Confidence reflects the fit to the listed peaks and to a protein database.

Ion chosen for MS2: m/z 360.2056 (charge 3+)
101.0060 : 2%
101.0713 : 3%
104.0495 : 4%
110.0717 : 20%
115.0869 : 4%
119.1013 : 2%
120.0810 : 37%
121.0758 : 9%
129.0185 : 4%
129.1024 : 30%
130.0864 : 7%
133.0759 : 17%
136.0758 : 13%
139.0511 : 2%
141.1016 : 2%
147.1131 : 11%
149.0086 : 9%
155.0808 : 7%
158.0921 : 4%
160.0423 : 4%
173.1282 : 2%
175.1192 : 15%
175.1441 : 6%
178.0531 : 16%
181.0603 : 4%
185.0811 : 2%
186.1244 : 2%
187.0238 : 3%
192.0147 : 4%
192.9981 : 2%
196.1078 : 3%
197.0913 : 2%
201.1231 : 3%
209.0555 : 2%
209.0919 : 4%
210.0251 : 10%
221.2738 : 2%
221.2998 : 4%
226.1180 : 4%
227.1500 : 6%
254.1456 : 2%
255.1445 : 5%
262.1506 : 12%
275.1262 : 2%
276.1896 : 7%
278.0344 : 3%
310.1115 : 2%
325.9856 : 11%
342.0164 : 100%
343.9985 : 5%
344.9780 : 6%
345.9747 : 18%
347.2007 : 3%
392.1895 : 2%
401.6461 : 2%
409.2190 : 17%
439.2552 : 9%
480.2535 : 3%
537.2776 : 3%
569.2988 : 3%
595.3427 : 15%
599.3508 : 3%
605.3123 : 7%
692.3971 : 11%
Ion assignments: 175.1192 = y1 +R; 262.1506 = y2 +S; 409.2190 = y3 +F; 480.2535 = y4 +A; 537.2776 = y5 +G; 599.3508 = b7; 158.0921 = y1-17; 392.1895 = y3-17; 196.1078 = y3-18^2; 120.0810 = Imm-F
Peptide call: KVIGSGGAFSR
Conf.: near certain
Could also be: -
Mods: none | Calculated mass: 1077.5931 Da | Share of listed intensity explained: 18% | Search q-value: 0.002 | Residues whose order the peaks leave open: K1-G6

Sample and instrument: The protease used was trypsin. The instrument used was Orbitrap Fusion. The peak lists were processed by MaxQuant, which moves fragments of known charge to their 1+ m/z.